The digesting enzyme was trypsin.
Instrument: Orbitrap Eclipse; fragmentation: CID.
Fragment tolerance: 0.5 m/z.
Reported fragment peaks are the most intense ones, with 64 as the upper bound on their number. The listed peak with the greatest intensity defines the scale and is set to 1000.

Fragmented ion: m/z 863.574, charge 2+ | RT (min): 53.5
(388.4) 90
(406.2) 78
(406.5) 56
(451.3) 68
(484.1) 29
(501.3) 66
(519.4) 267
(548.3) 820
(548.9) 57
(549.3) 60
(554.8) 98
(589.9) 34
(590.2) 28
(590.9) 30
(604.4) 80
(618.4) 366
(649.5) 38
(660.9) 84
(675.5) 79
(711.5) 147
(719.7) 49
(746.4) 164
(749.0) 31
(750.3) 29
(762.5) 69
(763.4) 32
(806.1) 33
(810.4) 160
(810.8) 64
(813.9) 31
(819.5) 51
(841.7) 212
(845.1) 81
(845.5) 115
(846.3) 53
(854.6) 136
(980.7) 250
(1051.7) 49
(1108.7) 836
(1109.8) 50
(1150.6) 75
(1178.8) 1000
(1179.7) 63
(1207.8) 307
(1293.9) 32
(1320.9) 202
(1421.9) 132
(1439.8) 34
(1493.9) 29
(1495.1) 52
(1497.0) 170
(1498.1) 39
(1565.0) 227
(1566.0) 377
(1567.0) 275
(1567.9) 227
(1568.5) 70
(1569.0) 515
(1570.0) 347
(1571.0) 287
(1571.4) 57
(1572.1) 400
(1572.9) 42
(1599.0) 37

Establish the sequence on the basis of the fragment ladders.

The neutral mass is 1725.133 Da for the 2+ precursor at m/z 863.574.

y series (read from the C-terminus; start 19.018, water plus a proton):
y1 451.3: +432.3 = K(+304.21)
y2 548.3: +97.0 = P
y3 980.7: +432.4 = K(+304.21)
y4 1051.7: +71.0 = A
y5 1108.7: +57.0 = G
y6 1207.8: +99.1 = V
y7 1320.9: +113.1 = L/I
What is left from the last y ion to MH+: 405.2 = T with the terminal +304.21

The b ions, taken from the N-terminus, build up from a proton (1.007):
b1 406.2: +405.2 = T with the terminal +304.21
b2 519.4: +113.2 = L/I
b3 618.4: +99.0 = V
b4 675.5: +57.1 = G
b5 746.4: +70.9 = A
b6 1178.8: +432.4 = K(+304.21)
Between the last b ion and the whole peptide (MH+ - H2O): 529.3 = a gap (could be K(+304.21) + P, in either order)

Assigned peptide (tmtpro)-TIVGAK(tmtpro)PK(tmtpro), theoretical mass 1725.133 Da. Caveat: nothing in these steps tells L from I.

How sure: firm
Annotation: 451.3 = y_1; 548.3 = y_2; 980.7 = y_3; 1051.7 = y_4; 1108.7 = y_5; 554.8 = y_5 2+; 1207.8 = y_6; 604.4 = y_6 2+; 1320.9 = y_7; 660.9 = y_7 2+; 406.2 = b_1; 519.4 = b_2; 618.4 = b_3; 675.5 = b_4; 746.4 = b_5; 1178.8 = b_6; 589.9 = b_6 2+; 501.3 = b_2-H2O; 854.6 = parent-H2O 2+; 1109.8 = y_5 M+1; 1179.7 = b_6 M+1